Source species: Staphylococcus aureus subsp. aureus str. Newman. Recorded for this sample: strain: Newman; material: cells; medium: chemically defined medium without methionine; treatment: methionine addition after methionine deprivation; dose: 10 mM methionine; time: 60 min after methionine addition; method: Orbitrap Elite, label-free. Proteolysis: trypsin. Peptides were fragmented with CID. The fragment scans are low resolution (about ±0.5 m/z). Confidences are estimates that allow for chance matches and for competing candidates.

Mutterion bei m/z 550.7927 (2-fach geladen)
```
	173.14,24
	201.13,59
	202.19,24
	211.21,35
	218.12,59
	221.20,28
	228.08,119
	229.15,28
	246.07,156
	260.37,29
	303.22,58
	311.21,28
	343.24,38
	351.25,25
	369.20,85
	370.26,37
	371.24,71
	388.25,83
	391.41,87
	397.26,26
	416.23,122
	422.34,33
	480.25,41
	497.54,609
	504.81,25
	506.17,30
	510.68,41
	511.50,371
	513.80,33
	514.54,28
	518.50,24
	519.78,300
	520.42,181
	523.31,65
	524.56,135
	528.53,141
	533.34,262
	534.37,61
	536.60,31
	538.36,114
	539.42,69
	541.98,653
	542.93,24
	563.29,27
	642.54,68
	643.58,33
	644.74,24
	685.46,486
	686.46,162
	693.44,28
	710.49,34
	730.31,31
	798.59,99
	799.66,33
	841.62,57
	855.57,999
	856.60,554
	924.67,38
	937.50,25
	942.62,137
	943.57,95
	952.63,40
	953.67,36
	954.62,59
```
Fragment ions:
ion	m/z
a2	218.12
b2-H2O	228.08
b2	246.07
y2	260.37
b3	303.22
y5²⁺	343.24
y3	391.41
b4	416.23
y4-H2O	520.42
y4	538.36
precursor-H2O²⁺	541.98
b5	563.29
y5	685.46
y5 13C	686.46
b6	710.49
y6	798.59
y6 13C	799.66
y7	855.57
y7 13C	856.60
y8-H2O	924.67
y8	942.62
y8 13C	943.57
b8	954.62
Peptide candidates:
#1 [Carbamidomethyl]-TSGIFFMIK [likely, 75%]
Precursor neutral mass: 1099.571 Da